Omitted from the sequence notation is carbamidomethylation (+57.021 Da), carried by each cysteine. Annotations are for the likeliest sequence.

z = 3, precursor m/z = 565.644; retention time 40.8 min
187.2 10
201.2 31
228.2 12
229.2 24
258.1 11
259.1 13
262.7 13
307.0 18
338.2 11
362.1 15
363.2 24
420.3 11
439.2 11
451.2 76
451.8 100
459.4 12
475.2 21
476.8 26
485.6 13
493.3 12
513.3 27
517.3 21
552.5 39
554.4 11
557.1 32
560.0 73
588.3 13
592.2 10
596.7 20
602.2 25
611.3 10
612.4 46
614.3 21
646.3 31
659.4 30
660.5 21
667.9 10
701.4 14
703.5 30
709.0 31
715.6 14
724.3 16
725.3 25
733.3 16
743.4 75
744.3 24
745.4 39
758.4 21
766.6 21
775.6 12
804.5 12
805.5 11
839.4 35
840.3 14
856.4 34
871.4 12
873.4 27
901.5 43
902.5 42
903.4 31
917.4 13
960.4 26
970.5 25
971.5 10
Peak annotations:
362.1 → y3
363.2 → y6^2+ or b6-H2O^2+
475.2 → y4
476.8 → y8^2+ or b8-H2O^2+
513.3 → b4
560.0 → precursor-H2O^3+
592.2 → y10^2+
612.4 → y5
614.3 → b5
715.6 → b12-H2O^2+
725.3 → y6 or b6-H2O
743.4 → b6
744.3 → b6 isotope
839.4 → y7
840.3 → y7 isotope
856.4 → b7
970.5 → b8
971.5 → b8 isotope
Leading candidate: RQLDTEINLHLNTK
Conf.: 99%
Other contenders: none in contention
Elemental formula: C72H123N23O24 | Bond coverage: 8 of 13 | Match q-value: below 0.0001 | Source protein: Nucleoprotein TPR (Tpr, F6ZDS4) | Location: 952-965 | Order taken from the database: R1-D4, N12-K14

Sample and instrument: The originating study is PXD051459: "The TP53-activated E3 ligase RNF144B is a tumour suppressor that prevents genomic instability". Organism(s): Mus musculus. The sample: material: oncogene-expressing (E1A, HRas G12V) mouse embryonic fibroblasts; genotype: Rnf144b knockdown (shRNA); medium: DMEM with 10% FBS. Proteins were proteolysed with trypsin. Instrument: Orbitrap Eclipse (fragmentation by HCD). Fragment m/z values are accurate only to about 0.5.